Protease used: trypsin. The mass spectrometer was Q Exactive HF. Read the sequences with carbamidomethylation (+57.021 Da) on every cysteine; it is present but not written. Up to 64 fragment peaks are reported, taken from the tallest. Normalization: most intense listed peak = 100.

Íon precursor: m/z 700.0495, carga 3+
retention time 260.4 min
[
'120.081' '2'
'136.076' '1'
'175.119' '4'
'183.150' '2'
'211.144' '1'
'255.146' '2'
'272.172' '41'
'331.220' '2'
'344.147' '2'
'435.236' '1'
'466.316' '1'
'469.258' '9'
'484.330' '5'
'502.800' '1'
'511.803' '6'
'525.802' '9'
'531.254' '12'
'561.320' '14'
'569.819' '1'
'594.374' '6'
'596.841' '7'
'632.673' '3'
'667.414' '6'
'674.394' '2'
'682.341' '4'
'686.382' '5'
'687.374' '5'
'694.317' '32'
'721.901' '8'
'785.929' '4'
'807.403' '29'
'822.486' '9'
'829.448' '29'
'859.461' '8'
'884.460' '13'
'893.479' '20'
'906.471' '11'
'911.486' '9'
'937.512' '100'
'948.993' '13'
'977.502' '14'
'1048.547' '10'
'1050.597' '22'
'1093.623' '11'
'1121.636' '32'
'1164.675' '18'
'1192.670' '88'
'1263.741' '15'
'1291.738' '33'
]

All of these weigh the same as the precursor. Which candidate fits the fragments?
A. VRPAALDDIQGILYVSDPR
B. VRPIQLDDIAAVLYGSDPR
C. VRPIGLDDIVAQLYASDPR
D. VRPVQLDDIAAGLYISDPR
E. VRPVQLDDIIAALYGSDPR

The peptide is VRPIQLDDIAAVLYGSDPR (B).

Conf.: almost certain, 99%
Annotated peaks: y1 (175.119) | y2 (272.172) | y5 (531.254) | y6 (694.317) | y7 (807.403) | y8 (906.471) | y9 (977.502) | y10 (1048.547) | b4 (466.316) | b5 (594.374) | b7 (822.486) | b8 (937.512) | b8 2+ (469.258) | b9 (1050.597) | b9 2+ (525.802) | b10 (1121.636) | b10 2+ (561.320) | b11 (1192.670) | b11 2+ (596.841) | b12 (1291.738) | y2-NH3 (255.146) | a11 (1164.675) | a12 (1263.741) | int(PI-CO) (183.150) | int(PI) (211.144) | int(LDD) (344.147) | int(PIQLDD) (682.341) | imm. Y (136.076)